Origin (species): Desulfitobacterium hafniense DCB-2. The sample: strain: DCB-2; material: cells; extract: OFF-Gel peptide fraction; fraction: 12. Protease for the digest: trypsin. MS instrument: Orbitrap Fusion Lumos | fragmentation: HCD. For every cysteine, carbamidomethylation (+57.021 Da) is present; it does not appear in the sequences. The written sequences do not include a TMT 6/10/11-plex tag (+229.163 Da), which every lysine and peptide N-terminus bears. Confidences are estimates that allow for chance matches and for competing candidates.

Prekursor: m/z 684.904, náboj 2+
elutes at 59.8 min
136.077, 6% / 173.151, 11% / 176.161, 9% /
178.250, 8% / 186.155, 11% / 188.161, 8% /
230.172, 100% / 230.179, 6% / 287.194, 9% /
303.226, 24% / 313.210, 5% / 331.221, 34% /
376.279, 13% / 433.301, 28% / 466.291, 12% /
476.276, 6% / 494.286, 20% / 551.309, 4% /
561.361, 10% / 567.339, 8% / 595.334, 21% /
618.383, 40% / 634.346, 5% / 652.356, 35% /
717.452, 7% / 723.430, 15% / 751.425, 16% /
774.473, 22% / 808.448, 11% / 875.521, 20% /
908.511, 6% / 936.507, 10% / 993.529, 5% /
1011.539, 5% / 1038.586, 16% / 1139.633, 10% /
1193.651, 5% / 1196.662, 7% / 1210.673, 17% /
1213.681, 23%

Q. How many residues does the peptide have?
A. Peptide length = 9 residues.

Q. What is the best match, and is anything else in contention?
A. TYTGVGQGK (very high)

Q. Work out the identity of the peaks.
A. 136.077 [Y immonium], 230.172 [tag ion], 303.226 [a1], 331.221 [b1], 376.279 [y1], 433.301 [y2], 466.291 [a2], 476.276 [b2-H2O], 494.286 [b2], 561.361 [y3], 567.339 [a3], 595.334 [b3], 618.383 [y4], 634.346 [b4-H2O], 652.356 [b4], 717.452 [y5], 723.430 [a5], 751.425 [b5], 774.473 [y6], 808.448 [b6], 875.521 [y7], 908.511 [a7], 936.507 [b7], 993.529 [b8], 1038.586 [y8]

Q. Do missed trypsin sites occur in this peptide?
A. None.

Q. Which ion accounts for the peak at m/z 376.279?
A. The peak at m/z 376.279 belongs to y1, i.e. the last residue (K), charge 1+.

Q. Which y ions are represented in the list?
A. y1, y2, y3, y4, y5, y6, y7 and y8.